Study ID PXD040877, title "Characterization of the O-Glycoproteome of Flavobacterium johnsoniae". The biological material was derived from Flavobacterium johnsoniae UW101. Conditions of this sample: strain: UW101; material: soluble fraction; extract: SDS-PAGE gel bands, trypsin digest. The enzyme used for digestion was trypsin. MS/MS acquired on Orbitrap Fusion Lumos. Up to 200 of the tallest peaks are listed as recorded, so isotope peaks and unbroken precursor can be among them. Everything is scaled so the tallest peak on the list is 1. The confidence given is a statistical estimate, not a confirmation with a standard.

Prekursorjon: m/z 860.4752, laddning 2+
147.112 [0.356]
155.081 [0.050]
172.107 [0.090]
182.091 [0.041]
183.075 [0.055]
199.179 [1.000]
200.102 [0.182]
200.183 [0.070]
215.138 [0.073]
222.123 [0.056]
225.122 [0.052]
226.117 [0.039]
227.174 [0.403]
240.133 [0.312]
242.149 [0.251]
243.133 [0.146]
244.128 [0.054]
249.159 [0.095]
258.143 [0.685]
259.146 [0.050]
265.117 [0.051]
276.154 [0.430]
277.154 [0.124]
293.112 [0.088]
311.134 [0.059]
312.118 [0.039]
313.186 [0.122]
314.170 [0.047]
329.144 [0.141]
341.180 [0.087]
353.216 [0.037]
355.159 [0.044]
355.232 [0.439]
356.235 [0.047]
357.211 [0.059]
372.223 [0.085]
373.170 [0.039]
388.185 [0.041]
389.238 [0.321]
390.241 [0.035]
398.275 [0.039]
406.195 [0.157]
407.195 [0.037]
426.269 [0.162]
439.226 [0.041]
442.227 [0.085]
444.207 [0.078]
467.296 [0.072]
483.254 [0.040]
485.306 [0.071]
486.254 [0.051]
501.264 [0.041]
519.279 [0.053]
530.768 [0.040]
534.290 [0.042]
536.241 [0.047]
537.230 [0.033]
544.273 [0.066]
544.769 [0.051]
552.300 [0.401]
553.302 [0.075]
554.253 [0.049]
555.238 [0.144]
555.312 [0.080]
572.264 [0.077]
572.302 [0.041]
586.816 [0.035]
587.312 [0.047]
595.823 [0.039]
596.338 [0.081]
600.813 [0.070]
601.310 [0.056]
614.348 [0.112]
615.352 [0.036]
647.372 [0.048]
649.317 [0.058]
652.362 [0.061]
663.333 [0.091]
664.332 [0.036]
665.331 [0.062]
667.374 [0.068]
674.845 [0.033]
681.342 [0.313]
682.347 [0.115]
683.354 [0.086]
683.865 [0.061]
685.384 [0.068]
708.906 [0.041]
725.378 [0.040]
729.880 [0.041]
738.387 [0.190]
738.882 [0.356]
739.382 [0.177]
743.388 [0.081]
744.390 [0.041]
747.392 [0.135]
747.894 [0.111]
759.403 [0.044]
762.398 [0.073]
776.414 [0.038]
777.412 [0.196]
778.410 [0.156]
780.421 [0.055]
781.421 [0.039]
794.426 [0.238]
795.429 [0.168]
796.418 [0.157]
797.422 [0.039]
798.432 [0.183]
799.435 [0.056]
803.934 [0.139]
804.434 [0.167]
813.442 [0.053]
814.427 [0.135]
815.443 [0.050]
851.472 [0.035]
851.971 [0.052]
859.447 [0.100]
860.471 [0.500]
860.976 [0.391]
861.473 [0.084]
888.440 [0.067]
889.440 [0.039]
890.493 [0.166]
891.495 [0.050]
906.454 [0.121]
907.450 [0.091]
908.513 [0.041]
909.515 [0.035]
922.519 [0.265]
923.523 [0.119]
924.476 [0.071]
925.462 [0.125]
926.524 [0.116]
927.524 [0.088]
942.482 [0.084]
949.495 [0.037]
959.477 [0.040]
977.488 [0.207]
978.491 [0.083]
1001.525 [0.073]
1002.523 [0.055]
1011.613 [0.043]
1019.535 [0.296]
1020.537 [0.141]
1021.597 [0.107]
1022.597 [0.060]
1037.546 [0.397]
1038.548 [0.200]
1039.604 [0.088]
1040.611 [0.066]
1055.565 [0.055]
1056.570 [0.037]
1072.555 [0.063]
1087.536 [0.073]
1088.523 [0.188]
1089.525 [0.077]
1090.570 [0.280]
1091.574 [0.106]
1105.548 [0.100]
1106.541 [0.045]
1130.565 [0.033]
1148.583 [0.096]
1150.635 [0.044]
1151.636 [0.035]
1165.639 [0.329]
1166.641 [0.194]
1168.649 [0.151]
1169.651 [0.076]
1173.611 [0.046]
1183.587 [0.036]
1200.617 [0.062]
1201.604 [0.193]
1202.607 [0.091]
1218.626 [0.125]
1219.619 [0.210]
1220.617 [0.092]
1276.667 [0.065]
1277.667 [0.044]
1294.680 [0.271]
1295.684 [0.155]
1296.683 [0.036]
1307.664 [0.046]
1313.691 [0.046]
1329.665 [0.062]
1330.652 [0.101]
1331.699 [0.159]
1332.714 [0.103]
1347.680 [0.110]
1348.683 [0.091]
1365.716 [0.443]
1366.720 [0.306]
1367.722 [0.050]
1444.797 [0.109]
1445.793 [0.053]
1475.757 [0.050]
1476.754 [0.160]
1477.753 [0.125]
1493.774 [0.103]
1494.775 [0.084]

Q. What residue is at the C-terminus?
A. Lysine, symbol K.

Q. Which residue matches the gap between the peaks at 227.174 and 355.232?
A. The peaks are 128.058 apart, matching glutamine (Q) with residue mass 128.059.

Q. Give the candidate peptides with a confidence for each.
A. LLQAEKDKIEYLEK, 99%

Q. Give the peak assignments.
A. y1 = 147.112, y2 = 276.154, y3 = 389.238, y4 = 552.300, y5 = 681.342, y6 = 794.426, y7 = 922.519, y8 = 1037.546, y8^2+ = 519.279, y9 = 1165.639, y10 = 1294.680, y11 = 1365.716, y12 = 1493.774, y12^2+ = 747.392, y13^2+ = 803.934, b2 = 227.174, b3 = 355.232, b4 = 426.269, b5 = 555.312, b7 = 798.432, b8 = 926.524, b9 = 1039.604, b10 = 1168.649, b12 = 1444.797, y2-H2O = 258.143, y4-H2O = 534.290, y5-H2O = 663.333, y6-H2O = 776.414, y8-H2O = 1019.535, y10-H2O = 1276.667, y11-NH3^2+ = 674.845, y12-H2O = 1475.757, y12-NH3 = 1476.754, y12-H2O^2+ = 738.387, y12-NH3^2+ = 738.882, b7-H2O = 780.421, b8-H2O = 908.513, b9-H2O = 1021.597, b10-H2O = 1150.635, b11-H2O = 1313.691, a2 = 199.179, a4 = 398.275, a9 = 1011.613, precursor-H2O^2+ = 851.472, precursor^2+ = 860.471, int(QA-CO) = 172.107, int(QA) = 200.102, int(IE-CO) = 215.138, int(IE-H2O) = 225.122, int(LQ) = 242.149, int(IE) = 243.133, int(KD) = 244.128, int(YL-CO) = 249.159, int(EY-CO) = 265.117, int(YL) = 277.154, int(EY) = 293.112, int(QAE-H2O) = 311.134, int(LQA) = 313.186, int(QAE) = 329.144, int(EKD-H2O) = 355.159, int(DKI) = 357.211, int(KDK) = 372.223, int(EKD) = 373.170, int(IEY-H2O) = 388.185, int(IEY) = 406.195, int(LQAE) = 442.227, int(AEKD) = 444.207, int(KDKI) = 485.306, int(DKIE) = 486.254, int(EKDK) = 501.264, a2 isotope = 200.183, y2-H2O isotope = 259.146, b3 isotope = 356.235, y3 isotope = 390.241, int(IEY) isotope = 407.195, y4 isotope = 553.302, y5-H2O isotope = 664.332, y5 isotope = 682.347, y5 2nd isotope = 683.354, y12-NH3^2+ isotope = 739.382, y12^2+ isotope = 747.894, b7-H2O isotope = 781.421, y6 isotope = 795.429, b7 isotope = 799.435, y13^2+ isotope = 804.434, precursor-H2O^2+ isotope = 851.971, precursor^2+ isotope = 860.976, precursor^2+ 2nd isotope = 861.473, b8-H2O isotope = 909.515, y7 isotope = 923.523, b8 isotope = 927.524, y8-H2O isotope = 1020.537, b9-H2O isotope = 1022.597, y8 isotope = 1038.548, b9 isotope = 1040.611, b10-H2O isotope = 1151.636, y9 isotope = 1166.641, b10 isotope = 1169.651, y10-H2O isotope = 1277.667, y10 isotope = 1295.684, y10 2nd isotope = 1296.683, y11 isotope = 1366.720, y11 2nd isotope = 1367.722, b12 isotope = 1445.793, y12-NH3 isotope = 1477.753, y12 isotope = 1494.775